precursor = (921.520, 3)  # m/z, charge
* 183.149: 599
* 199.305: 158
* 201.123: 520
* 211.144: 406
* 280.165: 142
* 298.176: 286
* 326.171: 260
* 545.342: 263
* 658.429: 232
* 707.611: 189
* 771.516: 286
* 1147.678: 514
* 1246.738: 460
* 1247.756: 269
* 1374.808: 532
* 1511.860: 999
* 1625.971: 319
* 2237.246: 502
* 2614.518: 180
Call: DLPLSPDTTVVLHQVYNVLLGLLSR (90%)
Modified residues: none | Formula: C126H208N32O37 | Calculated mass: 2761.5378 Da | Share of listed intensity explained: 82% | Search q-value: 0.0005 | Protein match: Ubiquitin carboxyl-terminal hydrolase 34 (USP34, Q70CQ2) | Measured neutral mass: 2761.538 Da
Peak assignments: y5 at 545.342; y6 at 658.429; y7 at 771.516; y10 at 1147.678; y11 at 1246.738; y12 at 1374.808; y13 at 1511.860; y20 at 2237.246; b3 at 326.171; a2 at 201.123; a3 at 298.176; int LP-CO at 183.149; int LP at 211.144

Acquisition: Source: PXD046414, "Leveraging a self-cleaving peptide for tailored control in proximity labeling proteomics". Derived from Homo sapiens. The protease used was trypsin. For these measurements the instrument was Q Exactive HF. Note that fragments of known charge are reported as if singly charged.